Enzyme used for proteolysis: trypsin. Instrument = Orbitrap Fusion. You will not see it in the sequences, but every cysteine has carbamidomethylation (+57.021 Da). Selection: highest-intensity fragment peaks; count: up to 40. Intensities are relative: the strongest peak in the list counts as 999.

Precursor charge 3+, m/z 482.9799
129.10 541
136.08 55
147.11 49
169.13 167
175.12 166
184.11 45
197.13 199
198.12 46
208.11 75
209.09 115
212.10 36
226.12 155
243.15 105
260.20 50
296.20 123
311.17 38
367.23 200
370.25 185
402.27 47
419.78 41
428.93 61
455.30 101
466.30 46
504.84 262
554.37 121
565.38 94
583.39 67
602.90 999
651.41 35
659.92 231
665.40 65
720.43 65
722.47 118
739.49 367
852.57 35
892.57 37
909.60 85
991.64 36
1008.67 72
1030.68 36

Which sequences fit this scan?
KNPVVAVPVVLRR
Confidence: near certain
Other contenders: nothing close

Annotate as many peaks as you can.
PV-CO internal (169.13) | y1+ (175.12) | NP-CO internal (184.11) | PV internal (197.13) | NP internal (212.10) | b2-NH3+ (226.12) | b2+ (243.15) | PVV internal (296.20) | NPV internal (311.17) | PVVA internal (367.23) | y6++ (370.25) | y11+++ (402.27) | y7++ (419.78) | y8++ (455.30) | PVVAV internal (466.30) | y9++ (504.84) | y10++ (554.37) | PVVLR internal (565.38) | y11++ (602.90) | y12-NH3++ (651.41) | y12++ (659.92) | y6-NH3+ (722.47) | y6+ (739.49) | y8-NH3+ (892.57) | y8+ (909.60) | y9-NH3+ (991.64) | y9+ (1008.67)